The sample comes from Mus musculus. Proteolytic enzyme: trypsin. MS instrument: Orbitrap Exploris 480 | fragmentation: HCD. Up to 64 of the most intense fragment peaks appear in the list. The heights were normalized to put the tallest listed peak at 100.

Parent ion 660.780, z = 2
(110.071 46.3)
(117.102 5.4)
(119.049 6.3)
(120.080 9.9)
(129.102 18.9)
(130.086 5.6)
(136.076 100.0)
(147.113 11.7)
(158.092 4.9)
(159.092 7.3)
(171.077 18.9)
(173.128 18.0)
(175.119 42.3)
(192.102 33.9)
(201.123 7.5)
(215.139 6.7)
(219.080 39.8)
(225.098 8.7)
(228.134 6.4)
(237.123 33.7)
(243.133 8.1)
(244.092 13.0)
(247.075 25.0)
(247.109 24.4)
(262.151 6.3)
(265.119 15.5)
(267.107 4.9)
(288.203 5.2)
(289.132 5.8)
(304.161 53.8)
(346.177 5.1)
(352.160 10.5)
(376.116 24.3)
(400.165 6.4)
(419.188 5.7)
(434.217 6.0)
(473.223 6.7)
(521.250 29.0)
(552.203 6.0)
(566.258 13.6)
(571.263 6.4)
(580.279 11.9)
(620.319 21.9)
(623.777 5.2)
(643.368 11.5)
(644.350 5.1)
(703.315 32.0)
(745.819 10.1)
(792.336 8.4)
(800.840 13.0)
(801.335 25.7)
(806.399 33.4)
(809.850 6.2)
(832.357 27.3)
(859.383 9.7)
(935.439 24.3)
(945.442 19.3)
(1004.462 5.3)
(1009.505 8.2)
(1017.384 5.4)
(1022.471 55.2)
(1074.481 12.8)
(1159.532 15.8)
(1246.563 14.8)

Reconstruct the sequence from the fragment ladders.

Precursor m/z 660.780 at 2+ works out to 1319.545 Da neutral mass.

y ions in order from the C-terminus, measured from water plus a proton (19.018):
y1 175.119: +156.101 = R
y2 304.161: +129.042 = E
y3 419.188: +115.027 = D
y4 566.258: +147.070 = F
y5 703.315: +137.057 = H
y6 832.357: +129.042 = E
y7 945.442: +113.085 = L/I
y8 1074.481: +129.039 = E
Gap from the last y ion to MH+: 246.07 = tentatively D + M, order unknown

b ions in order from the N-terminus, measured from a proton (1.007):
b2 247.075: +246.068 = tentatively D + M, order unknown
b3 376.116: +129.041 = E

The steps fix [246.068 Da]ELEHFDER, where a mass stands for residues that they leave open. Each L may be isoleucine.

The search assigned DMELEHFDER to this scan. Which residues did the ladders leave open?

246.068 Da is DM, whose residues add up to 246.067.
Total: 1319.545 Da calculated, 1319.545 Da from the precursor.

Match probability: 99%
Fragment ions:
| m/z | ion |
|---|---|
| 110.071 | Imm-H |
| 120.080 | Imm-F |
| 158.092 | y1-NH3 |
| 175.119 | y1 |
| 219.080 | a2 |
| 247.075 | b2 |
| 304.161 | y2 |
| 352.160 | y5²⁺ |
| 376.116 | b3 |
| 419.188 | y3 |
| 473.223 | y7²⁺ |
| 566.258 | y4 |
| 703.315 | y5 |
| 832.357 | y6 |
| 945.442 | y7 |
| 1074.481 | y8 |
Likely co-fragmented peptide: YTVQDESHSEWVSC[+57.0215]VR (3+), giving b2 265.119, y3 434.217, y4 521.250, y5 620.319, y6 806.399, y7 935.439, y8 1022.471, y9 1159.532, y10 1246.563